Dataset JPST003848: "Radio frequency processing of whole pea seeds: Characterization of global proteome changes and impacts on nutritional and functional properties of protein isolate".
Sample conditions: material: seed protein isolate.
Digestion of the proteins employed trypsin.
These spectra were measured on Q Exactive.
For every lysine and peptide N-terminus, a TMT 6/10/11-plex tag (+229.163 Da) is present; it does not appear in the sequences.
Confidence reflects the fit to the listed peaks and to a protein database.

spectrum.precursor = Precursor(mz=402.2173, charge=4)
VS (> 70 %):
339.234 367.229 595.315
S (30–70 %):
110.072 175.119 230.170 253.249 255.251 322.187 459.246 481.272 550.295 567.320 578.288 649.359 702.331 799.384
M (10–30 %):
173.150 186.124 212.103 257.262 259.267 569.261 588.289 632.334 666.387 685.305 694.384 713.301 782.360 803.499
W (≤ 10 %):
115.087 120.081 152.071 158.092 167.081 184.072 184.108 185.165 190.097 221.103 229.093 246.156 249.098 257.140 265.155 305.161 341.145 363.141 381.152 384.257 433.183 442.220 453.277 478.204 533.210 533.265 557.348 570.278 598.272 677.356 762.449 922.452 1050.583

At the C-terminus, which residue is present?
R, that is, arginine.

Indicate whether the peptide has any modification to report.
No reportable modification.

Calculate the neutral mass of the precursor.
M = (m/z − 1.00728) × 4 = 1604.840 Da.

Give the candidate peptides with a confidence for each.
  HNNVIPNEHFR [almost certain, 99%]

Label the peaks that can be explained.
y1+ = 175.119 | y2+ = 322.187 | y3+ = 459.246 | y4+ = 588.289 | y5+ = 702.331 | y6+ = 799.384 | b1+ = 367.229 | b2+ = 481.272 | b3+ = 595.315 | b4+ = 694.384 | y1-NH3+ = 158.092 | y2-NH3+ = 305.161 | y3-NH3+ = 442.220 | y4-H2O+ = 570.278 | y5-NH3+ = 685.305 | y6-NH3+ = 782.360 | b3-NH3+ = 578.288 | b4-NH3+ = 677.356 | a1+ = 339.234 | a2+ = 453.277 | a3+ = 567.320 | a4+ = 666.387 | internal-PN-CO = 184.108 | internal-PN = 212.103 | internal-NN = 229.093 | internal-PNE = 341.145 | internal-NEH-H2O = 363.141 | internal-NEH = 381.152 | internal-PNEH = 478.204 | imm(H) = 110.072 | imm(F) = 120.081 | whole tag = 230.170